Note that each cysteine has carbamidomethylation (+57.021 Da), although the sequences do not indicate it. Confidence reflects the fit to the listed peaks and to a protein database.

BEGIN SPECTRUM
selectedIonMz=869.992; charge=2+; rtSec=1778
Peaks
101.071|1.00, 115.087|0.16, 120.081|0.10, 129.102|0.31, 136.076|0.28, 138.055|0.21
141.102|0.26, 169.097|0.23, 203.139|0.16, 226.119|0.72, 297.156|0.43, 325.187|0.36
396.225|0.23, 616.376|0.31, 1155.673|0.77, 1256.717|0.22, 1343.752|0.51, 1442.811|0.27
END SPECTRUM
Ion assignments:
ion	m/z
y6	616.376
y11	1155.673
y12 +T	1256.717
y13 +S	1343.752
y14 +V	1442.811
b2 +AP	169.097
b3 +Q	297.156
b4 +V	396.225
a2	141.102
int(PQ)	226.119
int(PQV)	325.187
imm(Q)	101.071
Top candidate: APQVSTPTLVEIGRTLG (90%)
Modified residues: none
Molecular formula: C76H131N21O25
Calculated mass: 1737.9625 Da
Matched intensity: 81%
Bond coverage: 6 of 16
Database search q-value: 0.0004
Species: Equus caballus
Observed mass: 1737.969 Da
Termini: one end was not made by the enzyme

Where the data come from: Organism(s): Equus caballus. Sample conditions: material: synovial fluid; extract: ProteoMiner depleted. The sample was digested using trypsin. The instrument was Q Exactive.